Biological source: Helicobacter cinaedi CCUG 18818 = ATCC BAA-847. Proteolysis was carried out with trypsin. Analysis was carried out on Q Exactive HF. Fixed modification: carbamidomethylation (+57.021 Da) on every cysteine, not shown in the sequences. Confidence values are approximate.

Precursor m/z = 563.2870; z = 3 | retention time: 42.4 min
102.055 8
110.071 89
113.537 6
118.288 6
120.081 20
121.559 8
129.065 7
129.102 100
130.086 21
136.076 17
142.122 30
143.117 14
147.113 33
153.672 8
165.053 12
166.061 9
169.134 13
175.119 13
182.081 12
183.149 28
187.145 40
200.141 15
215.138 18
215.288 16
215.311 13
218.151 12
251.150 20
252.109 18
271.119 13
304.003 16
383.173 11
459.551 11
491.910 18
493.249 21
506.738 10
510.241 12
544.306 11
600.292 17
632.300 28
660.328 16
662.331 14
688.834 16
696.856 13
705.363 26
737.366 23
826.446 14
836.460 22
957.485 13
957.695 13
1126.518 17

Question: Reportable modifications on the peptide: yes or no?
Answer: Yes, the peptide carries oxidation on M13.

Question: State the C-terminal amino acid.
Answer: Lysine, K.

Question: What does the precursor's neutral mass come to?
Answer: Evaluating 3 × (m/z − 1.00728) gives 1686.839 Da.

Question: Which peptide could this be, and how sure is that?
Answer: LTPLHNKDEFGAM[+15.9949]AK, very high

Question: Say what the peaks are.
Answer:
mz,ion
102.06,imm(E)
110.07,imm(H)
120.08,imm(F)
129.10,y1-H2O+
130.09,y1-NH3+
147.11,y1+
187.15,a2+
200.14,y2-H2O+
215.14,b2+
218.15,y2+
491.91,y13+++
493.25,y5+
506.74,y9++
600.29,y11-CH4SO++
632.30,y11++
662.33,b12++
688.83,y12++
705.36,y13-CH4SO++
737.37,y13++
1126.52,y10+